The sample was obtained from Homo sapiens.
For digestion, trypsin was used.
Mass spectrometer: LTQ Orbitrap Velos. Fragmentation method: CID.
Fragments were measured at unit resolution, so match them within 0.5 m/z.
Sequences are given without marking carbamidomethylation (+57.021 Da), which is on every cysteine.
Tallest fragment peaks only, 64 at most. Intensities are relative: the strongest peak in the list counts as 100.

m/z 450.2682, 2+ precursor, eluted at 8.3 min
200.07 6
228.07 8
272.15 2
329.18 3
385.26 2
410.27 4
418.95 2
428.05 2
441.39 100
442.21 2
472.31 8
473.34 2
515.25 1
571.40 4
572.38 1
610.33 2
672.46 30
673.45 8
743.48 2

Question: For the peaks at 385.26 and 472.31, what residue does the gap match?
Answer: The observed gap, 87.05, agrees with the residue mass of serine (S), 87.03.

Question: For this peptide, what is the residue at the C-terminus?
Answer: R = arginine.

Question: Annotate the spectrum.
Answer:
- 385.26: y3 +LPR
- 472.31: y4 +S
- 743.48: y6 +DR
- 515.25: b4
- 410.27: b3-H2O
- 441.39: parent-H2O++
- 473.34: y4 isotope

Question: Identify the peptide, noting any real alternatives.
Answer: RDRSLPR
Estimated confidence: 90%
Alternative assignments: n/a

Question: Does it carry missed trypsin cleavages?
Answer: 2, C-terminal to R1 and R3.

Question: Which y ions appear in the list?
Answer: y3, y4 and y6.

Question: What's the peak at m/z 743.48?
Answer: m/z 743.48, ion y6, the last 6 residues (DRSLPR), charge 1+.

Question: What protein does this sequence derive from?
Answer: Ventricular zone-expressed PH domain-containing protein homolog 1 (VEPH1, Q14D04), residues 780 to 786.